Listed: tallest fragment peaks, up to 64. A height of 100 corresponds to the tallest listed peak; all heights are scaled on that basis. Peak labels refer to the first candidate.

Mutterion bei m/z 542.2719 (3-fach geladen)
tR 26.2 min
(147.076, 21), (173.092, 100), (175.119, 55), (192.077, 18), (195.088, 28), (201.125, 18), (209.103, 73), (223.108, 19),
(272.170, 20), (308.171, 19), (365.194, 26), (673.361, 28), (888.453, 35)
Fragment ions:
175.119: y1
209.103: b2
272.170: y2
673.361: y6
888.453: y9
Top hit: AHSEGALASGAGKESPR 0.90
Modified residues: none
Monoisotopic mass: 1623.7965 Da
Backbone bonds with an ion: 5 of 16
Species: Equus caballus

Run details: The analysed material came from Equus caballus. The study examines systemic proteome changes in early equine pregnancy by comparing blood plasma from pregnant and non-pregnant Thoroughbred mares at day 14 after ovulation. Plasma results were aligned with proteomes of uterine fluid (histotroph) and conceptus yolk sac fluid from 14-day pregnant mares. Digestion protease: trypsin. Which fragmentation method? HCD.